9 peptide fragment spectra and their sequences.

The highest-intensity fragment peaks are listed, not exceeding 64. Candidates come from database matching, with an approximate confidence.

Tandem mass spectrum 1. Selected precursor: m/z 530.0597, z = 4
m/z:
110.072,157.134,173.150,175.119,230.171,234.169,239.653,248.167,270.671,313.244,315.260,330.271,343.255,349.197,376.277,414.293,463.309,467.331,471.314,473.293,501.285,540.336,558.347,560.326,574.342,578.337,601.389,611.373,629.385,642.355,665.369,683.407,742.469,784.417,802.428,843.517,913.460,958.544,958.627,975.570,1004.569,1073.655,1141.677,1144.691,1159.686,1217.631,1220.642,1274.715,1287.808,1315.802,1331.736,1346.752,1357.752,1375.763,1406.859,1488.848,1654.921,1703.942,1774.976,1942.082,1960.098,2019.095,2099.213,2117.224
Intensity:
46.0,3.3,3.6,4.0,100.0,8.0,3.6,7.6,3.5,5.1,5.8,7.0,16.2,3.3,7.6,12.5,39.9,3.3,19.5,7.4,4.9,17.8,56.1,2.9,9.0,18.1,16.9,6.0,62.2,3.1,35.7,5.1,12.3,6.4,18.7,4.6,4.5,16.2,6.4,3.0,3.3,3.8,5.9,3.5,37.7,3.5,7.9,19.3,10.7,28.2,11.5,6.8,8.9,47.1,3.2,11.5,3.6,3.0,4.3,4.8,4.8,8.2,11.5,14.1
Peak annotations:
y2 +K[TMT6plex]S	463.309
y3 +D	578.337
y4 +S	665.369
y5 +H	802.428
y6 +K[TMT6plex]	1159.686
y7 +D	1274.715
y8 +T	1375.763
y9 +L	1488.848
y12 +GSA	1703.942
y13 +A	1774.976
b1 +[TMT6plex]-L	343.255
b2 +A	414.293
b3 +G	471.314
b4 +S	558.347
b5 +A	629.385
b6 +L	742.469
b7 +T	843.517
b8 +D	958.544
b9 +K[TMT6plex]	1315.802
b12 +HSD	1654.921
y3-H2O	560.326
y5-H2O	784.417
y6-H2O	1141.677
y8-H2O	1357.752
b4-H2O	540.336
b5-H2O	611.373
a1	315.260
a5	601.389
a9	1287.808
precursor	2117.224
internal DK[TMT6plex]	473.293
internal TDK[TMT6plex]	574.342
imm(H)	110.072
intact tag	230.171
Possible identities:
* [TMT6plex]-LAGSALTDK[TMT6plex]HSDK[TMT6plex]S, 99%
PTMs: a TMT 6/10/11-plex tag on the N-terminus, a TMT 6/10/11-plex tag on K9 and a TMT 6/10/11-plex tag on K13 | Theoretical neutral mass: 2116.2097 Da | Bonds covered: 12 of 13 | Protein match: Rho guanine nucleotide exchange factor 12 (ARHGEF12, Q9NZN5) | Neutral mass: 2116.210 Da

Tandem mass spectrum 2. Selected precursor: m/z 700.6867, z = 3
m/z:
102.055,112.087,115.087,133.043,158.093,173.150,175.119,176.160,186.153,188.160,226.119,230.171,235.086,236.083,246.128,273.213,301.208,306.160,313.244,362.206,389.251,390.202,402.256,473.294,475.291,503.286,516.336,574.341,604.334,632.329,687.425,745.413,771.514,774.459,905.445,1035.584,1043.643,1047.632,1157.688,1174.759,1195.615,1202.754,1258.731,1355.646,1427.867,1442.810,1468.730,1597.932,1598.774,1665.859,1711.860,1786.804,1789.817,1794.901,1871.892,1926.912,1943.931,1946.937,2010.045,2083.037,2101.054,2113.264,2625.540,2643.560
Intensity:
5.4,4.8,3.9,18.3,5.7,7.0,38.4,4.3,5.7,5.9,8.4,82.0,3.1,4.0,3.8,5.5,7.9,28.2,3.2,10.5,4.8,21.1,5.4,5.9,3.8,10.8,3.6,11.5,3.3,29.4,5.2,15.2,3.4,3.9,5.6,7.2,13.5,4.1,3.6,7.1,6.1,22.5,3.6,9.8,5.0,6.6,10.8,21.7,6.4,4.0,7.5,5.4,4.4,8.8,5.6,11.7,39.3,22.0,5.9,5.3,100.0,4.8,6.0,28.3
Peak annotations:
y1 +R	175.119
y2 +M	306.160
y7	1035.584
y8 +C[Carbamidomethyl]	1195.615
y9 +C[Carbamidomethyl]	1355.646
y10 +L	1468.730
b1 +[TMT6plex]-C[Carbamidomethyl]	390.202
b2 +I	503.286
b3 +E	632.329
b4 +L	745.413
b5 +C[Carbamidomethyl]	905.445
b10	1665.859
b11 +E	1794.901
y1-NH3	158.093
a1	362.206
a2	475.291
a3	604.334
imm(E)	102.055
imm(R-NH3)	112.087
imm(C(cam))	133.043
intact tag	230.171
Possible identities:
* [TMT6plex]-C[Carbamidomethyl]IELC[Carbamidomethyl]C[Carbamidomethyl]GSVK[TMT6plex]EMR, 99%
PTMs: a TMT 6/10/11-plex tag on the N-terminus, carbamidomethylation on C1, carbamidomethylation on C5, carbamidomethylation on C6 and a TMT 6/10/11-plex tag on K10 | Theoretical neutral mass: 2099.0402 Da | Bonds covered: 9 of 12 | Protein match: Sodium/potassium-transporting ATPase subunit alpha-1 (ATP1A1, P05023) | Neutral mass: 2099.038 Da

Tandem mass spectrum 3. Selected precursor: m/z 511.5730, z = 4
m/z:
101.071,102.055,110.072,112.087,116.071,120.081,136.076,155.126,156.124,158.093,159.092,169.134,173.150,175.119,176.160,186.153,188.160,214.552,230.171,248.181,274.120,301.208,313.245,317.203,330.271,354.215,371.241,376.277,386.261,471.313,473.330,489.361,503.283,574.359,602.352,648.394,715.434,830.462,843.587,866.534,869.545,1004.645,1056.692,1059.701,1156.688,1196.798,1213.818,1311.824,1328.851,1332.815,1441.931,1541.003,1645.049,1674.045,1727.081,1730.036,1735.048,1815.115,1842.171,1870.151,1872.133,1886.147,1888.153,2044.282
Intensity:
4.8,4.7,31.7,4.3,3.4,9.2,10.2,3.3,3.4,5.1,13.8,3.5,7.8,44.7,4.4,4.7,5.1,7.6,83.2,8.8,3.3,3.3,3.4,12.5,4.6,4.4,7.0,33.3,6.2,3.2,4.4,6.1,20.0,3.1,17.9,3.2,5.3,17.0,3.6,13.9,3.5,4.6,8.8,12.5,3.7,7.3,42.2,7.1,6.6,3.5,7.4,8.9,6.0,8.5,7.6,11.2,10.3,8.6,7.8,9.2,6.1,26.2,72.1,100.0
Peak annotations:
y1 +R	175.119
y3 +PV	371.241
y6 +QK[TMT6plex]K[TMT6plex]	1213.818
y7 +D	1328.851
y8 +I	1441.931
y9 +V	1541.003
y10 +W	1727.081
b1 +[TMT6plex]-S	317.203
b2 +W	503.283
b3 +V	602.352
b4 +I	715.434
b5 +D	830.462
y1-NH3	158.093
y3-NH3	354.215
y6-NH3	1196.798
y7-NH3	1311.824
a3	574.359
internal QK[TMT6plex]K[TMT6plex]	843.587
imm(Q)	101.071
imm(R-NH3)	112.087
imm(W)	159.092
intact tag	230.171
Possible identities:
* [TMT6plex]-SWVIDQK[TMT6plex]K[TMT6plex]PVR, 99%
PTMs: a TMT 6/10/11-plex tag on the N-terminus, a TMT 6/10/11-plex tag on K7 and a TMT 6/10/11-plex tag on K8 | Theoretical neutral mass: 2042.2609 Da | Bonds covered: 7 of 10 | Protein match: Obg-like ATPase 1 (OLA1, Q9NTK5) | Neutral mass: 2042.263 Da

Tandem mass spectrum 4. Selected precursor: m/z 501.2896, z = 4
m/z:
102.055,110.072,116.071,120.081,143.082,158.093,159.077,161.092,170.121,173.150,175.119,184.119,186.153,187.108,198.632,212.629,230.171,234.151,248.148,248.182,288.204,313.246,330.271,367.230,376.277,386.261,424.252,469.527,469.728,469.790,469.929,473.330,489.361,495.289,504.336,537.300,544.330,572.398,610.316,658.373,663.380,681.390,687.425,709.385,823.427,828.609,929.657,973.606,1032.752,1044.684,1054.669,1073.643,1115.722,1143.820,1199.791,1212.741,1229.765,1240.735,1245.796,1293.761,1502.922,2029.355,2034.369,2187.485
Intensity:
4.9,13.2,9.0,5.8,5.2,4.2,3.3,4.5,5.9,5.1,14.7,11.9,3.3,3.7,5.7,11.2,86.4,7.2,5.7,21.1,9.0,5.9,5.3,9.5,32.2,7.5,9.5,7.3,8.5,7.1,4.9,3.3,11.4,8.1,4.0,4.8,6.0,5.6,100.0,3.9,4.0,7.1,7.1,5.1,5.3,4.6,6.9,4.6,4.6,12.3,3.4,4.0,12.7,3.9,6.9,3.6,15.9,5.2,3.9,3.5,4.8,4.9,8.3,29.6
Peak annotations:
y1 +K[TMT6plex]	376.277
y2 +L	489.361
y7	1293.761
b1 +[TMT6plex]-H	367.230
b1 2+	184.119
b2 +G	424.252
b2 2+	212.629
b3 +A	495.289
b3 2+	248.148
b4 +D	610.316
b5 +V	709.385
b6 +N	823.427
y3-CH4SO	572.398
y4-CH4SO	687.425
y5-CH4SO	1044.684
y6-CH4SO	1115.722
y7-CH4SO	1229.765
a5	681.390
internal AK[TMT6plex]D	544.330
internal NAK[TMT6plex]D	658.373
imm(H)	110.072
intact tag	230.171
Possible identities:
* [TMT6plex]-HGADVNAK[TMT6plex]DM[Oxidation]LK[TMT6plex], 99%
PTMs: a TMT 6/10/11-plex tag on the N-terminus, a TMT 6/10/11-plex tag on K8, oxidation on M10 and a TMT 6/10/11-plex tag on K12 | Theoretical neutral mass: 2001.1286 Da | Bonds covered: 8 of 11 | Protein match: GA-binding protein subunit beta-1 (GABPB1, Q06547) | Neutral mass: 2001.129 Da

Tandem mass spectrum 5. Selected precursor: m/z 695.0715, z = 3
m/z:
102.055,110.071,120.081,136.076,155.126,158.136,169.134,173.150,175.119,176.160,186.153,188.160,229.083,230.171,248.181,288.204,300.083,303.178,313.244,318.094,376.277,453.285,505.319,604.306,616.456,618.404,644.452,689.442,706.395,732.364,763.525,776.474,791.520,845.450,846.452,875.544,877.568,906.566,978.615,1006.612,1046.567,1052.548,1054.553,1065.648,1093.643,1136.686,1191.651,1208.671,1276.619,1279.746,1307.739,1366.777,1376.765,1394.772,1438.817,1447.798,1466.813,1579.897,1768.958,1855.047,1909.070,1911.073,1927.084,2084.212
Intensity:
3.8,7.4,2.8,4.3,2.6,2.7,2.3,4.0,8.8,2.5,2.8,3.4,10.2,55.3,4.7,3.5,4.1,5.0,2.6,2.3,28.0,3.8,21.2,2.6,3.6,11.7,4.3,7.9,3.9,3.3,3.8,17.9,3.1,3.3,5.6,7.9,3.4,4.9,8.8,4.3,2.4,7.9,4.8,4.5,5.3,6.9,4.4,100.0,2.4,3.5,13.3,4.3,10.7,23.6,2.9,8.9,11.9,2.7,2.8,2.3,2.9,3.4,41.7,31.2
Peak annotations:
y1 +K[TMT6plex]	376.277
y2 +E	505.319
y3 +I	618.404
y4 +A	689.442
y5 +S	776.474
y6 +V	875.544
b2 +[TMT6plex]-GK[TMT6plex]	644.452
b3 +F	791.520
b4 2+ +N	453.285
b5 +T	1006.612
b6 +S	1093.643
b7 +D	1208.671
b8 +V	1307.739
b9 +S	1394.772
b7-NH3	1191.651
b9-H2O	1376.765
b10-H2O	1447.798
a2	616.456
a3	763.525
a5	978.615
a6	1065.648
a8	1279.746
a9	1366.777
imm(E)	102.055
imm(F)	120.081
intact tag	230.171
Possible identities:
* [TMT6plex]-GK[TMT6plex]FNTSDVSAIEK[TMT6plex], 99%
PTMs: a TMT 6/10/11-plex tag on the N-terminus, a TMT 6/10/11-plex tag on K2 and a TMT 6/10/11-plex tag on K13 | Theoretical neutral mass: 2082.1930 Da | Bonds covered: 11 of 12 | Protein match: Hexokinase-1 (HK1, P19367) | Neutral mass: 2082.193 Da

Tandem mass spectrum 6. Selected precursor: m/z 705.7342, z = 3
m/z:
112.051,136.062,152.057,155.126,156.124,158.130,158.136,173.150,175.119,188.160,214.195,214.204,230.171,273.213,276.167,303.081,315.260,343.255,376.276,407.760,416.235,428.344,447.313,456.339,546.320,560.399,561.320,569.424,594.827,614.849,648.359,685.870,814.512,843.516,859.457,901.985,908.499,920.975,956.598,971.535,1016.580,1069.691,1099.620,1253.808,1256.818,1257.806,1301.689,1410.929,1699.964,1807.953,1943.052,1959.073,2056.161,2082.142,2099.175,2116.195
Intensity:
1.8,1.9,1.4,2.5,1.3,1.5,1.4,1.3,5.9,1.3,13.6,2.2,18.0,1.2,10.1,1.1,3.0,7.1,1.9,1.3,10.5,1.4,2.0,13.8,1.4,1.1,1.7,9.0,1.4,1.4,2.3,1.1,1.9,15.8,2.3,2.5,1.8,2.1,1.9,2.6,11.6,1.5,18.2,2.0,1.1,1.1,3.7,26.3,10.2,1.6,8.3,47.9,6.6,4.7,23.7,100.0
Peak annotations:
y1 +R	175.119
y5	814.512
y5 2+	407.760
y8 +GNN	1099.620
y12	1699.964
b2 +[TMT6plex]-AD	416.235
b6	1016.580
b9 +GNN	1301.689
a1	273.213
intact tag	230.171
Possible identities:
* [TMT6plex]-ADAGK[TMT6plex]DGNNPAK[TMT6plex]NR, 90%
PTMs: a TMT 6/10/11-plex tag on the N-terminus, a TMT 6/10/11-plex tag on K5 and a TMT 6/10/11-plex tag on K12 | Theoretical neutral mass: 2114.1801 Da | Bonds covered: 4 of 13 | Protein match: High mobility group nucleosome-binding domain-containing protein 4 (HMGN4, O00479) | Neutral mass: 2114.181 Da

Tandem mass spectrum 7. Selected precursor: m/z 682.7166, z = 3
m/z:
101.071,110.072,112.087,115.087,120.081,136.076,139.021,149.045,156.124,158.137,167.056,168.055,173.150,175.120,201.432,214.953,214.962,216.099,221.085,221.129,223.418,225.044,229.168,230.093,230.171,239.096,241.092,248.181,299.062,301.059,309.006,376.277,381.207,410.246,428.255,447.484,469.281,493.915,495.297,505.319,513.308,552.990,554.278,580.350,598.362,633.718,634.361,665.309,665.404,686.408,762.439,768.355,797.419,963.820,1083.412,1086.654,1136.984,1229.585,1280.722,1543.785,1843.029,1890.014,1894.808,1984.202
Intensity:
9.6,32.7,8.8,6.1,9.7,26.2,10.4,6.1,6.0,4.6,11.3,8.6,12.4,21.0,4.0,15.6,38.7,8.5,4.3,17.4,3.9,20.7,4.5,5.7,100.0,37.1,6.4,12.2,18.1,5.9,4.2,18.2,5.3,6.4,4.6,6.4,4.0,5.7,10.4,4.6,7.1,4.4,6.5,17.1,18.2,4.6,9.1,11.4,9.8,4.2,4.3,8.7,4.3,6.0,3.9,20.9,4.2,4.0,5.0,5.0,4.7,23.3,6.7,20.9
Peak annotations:
y1 +K[TMT6plex]	376.277
y2 +E	505.319
y3 +E	634.361
y4 +Y	797.419
b5	1086.654
y8-NH3 2+	665.309
imm(Q)	101.071
imm(Y)	136.076
intact tag	230.171
Possible identities:
* [TMT6plex]-K[TMT6plex]LQEEYYEEK[TMT6plex], 90%
PTMs: a TMT 6/10/11-plex tag on the N-terminus, a TMT 6/10/11-plex tag on K1 and a TMT 6/10/11-plex tag on K10 | Theoretical neutral mass: 2045.1290 Da | Bonds covered: 5 of 9 | Protein match: B-cell CLL/lymphoma 9-like protein (BCL9L, Q86UU0) | Neutral mass: 2045.128 Da

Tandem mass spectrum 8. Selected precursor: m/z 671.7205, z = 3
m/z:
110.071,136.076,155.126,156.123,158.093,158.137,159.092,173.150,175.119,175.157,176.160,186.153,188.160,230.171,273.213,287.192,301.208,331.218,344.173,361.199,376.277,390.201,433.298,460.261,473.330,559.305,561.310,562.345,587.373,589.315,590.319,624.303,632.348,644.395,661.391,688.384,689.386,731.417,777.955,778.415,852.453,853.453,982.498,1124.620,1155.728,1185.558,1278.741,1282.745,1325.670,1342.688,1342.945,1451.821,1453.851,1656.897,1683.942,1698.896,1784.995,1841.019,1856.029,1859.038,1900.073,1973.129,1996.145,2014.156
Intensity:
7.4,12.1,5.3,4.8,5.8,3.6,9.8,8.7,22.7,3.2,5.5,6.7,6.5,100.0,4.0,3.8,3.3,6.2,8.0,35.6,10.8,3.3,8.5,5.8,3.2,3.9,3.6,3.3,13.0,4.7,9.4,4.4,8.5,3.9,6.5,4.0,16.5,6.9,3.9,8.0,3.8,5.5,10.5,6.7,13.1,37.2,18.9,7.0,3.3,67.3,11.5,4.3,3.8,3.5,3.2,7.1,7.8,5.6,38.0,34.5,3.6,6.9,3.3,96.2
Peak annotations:
y1 +K[TMT6plex]	376.277
y2 +G	433.298
y3 +E	562.345
y5 +SE	778.415
y7 +FK[TMT6plex]	1282.745
b1 +[TMT6plex]-T	331.218
b2 +E	460.261
b3 +T	561.310
b4 +A	632.348
b5 +V	731.417
b9	1451.821
intact tag	230.171
Possible identities:
* [TMT6plex]-TETAVFK[TMT6plex]SEEGK[TMT6plex], 90%
PTMs: a TMT 6/10/11-plex tag on the N-terminus, a TMT 6/10/11-plex tag on K7 and a TMT 6/10/11-plex tag on K12 | Theoretical neutral mass: 2012.1399 Da | Bonds covered: 9 of 11 | Protein match: Serine/threonine-protein phosphatase 6 regulatory subunit 3 (PPP6R3, Q5H9R7) | Neutral mass: 2012.140 Da

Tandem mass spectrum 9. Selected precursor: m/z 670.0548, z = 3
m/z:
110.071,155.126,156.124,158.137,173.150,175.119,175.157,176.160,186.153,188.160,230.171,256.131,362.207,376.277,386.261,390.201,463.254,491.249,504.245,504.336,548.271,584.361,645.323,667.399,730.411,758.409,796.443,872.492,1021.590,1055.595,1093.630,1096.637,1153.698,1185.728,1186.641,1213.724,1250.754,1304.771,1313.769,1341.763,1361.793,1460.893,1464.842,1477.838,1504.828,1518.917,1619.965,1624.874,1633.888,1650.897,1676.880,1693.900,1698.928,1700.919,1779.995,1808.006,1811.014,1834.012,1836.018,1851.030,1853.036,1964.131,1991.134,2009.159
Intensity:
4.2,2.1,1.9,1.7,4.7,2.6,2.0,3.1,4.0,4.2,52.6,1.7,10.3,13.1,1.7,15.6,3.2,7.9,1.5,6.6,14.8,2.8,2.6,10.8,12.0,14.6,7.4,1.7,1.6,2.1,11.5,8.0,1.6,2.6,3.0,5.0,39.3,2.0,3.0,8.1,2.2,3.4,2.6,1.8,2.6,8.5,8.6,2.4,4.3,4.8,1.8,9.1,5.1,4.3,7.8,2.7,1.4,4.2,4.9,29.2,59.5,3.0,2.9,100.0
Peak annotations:
y1 +K[TMT6plex]	376.277
y2 +Q	504.336
y3 +Y	667.399
y4 +E	796.443
y5 +K[TMT6plex]	1153.698
y6 +P	1250.754
y8 +PL	1460.893
b1 +[TMT6plex]-C[Carbamidomethyl]	390.201
b2 +T	491.249
b3 +G	548.271
b4 +P	645.323
b5 +L	758.409
b8 +PK[TMT6plex]E	1341.763
b9 +Y	1504.828
a1	362.207
a2	463.254
a5	730.411
a8	1313.769
internal TGP	256.131
internal PK[TMT6plex]E	584.361
intact tag	230.171
Possible identities:
* [TMT6plex]-C[Carbamidomethyl]TGPLPK[TMT6plex]EYQK[TMT6plex], 99%
PTMs: a TMT 6/10/11-plex tag on the N-terminus, carbamidomethylation on C1, a TMT 6/10/11-plex tag on K7 and a TMT 6/10/11-plex tag on K11 | Theoretical neutral mass: 2007.1432 Da | Bonds covered: 10 of 10 | Protein match: Sorting nexin-9 (SNX9, Q9Y5X1) | Neutral mass: 2007.143 Da

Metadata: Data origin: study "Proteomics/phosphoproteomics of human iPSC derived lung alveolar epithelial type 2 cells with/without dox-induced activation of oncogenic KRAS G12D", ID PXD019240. The biological material was derived from Homo sapiens. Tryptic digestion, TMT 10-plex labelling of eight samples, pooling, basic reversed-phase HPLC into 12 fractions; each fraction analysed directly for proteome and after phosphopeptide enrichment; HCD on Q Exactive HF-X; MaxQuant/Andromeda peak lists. Enzymatic digestion was performed using trypsin. MS used: Q Exactive HF-X. Where isotope peaks gave a fragment's charge, it was converted to its singly charged m/z.